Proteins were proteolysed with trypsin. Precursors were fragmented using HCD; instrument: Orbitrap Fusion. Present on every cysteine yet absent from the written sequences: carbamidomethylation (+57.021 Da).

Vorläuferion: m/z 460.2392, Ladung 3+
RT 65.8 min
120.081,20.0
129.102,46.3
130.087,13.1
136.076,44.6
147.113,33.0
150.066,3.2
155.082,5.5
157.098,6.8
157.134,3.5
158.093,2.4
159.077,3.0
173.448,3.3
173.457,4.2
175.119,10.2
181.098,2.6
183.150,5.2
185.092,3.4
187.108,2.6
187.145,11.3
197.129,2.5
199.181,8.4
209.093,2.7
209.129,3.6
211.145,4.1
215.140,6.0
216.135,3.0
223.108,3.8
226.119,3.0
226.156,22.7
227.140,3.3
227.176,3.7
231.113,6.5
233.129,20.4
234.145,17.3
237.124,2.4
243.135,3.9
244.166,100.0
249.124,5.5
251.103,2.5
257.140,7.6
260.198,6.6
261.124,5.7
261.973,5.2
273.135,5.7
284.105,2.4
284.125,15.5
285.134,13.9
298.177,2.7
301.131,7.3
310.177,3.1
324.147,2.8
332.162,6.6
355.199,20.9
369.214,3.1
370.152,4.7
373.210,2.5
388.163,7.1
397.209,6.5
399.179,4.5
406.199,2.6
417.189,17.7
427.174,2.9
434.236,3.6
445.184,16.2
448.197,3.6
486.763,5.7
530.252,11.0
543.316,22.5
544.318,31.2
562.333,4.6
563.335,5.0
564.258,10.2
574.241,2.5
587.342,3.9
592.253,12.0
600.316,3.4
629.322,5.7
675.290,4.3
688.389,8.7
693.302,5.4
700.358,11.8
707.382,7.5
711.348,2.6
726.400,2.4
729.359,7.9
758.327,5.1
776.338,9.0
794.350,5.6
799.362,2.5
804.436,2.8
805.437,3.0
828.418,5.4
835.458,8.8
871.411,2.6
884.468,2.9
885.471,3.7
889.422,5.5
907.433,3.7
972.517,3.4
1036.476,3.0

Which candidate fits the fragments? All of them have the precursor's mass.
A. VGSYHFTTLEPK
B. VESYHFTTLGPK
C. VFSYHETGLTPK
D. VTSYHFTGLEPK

The peptide is VGSYHFTTLEPK (A). Count of matched b and y ions: 10 for A, 2 for B, 3 for C and 5 for D.

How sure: very high, 99%
Labelled peaks:
mz,ion
120.081,imm F
129.102,a2
130.087,y1-NH3
136.076,imm Y
147.113,y1
157.098,b2
187.108,y3^2
216.135,a3
226.119,b3-H2O
226.156,y2-H2O
227.140,y2-NH3
244.166,y2
355.199,y3-H2O
370.152,int. SYH-H2O
373.210,y3
388.163,int. SYH
445.184,int. GSYH
448.197,int. YHF
486.763,y8^2
587.342,y5
688.389,y6
835.458,y7
972.517,y8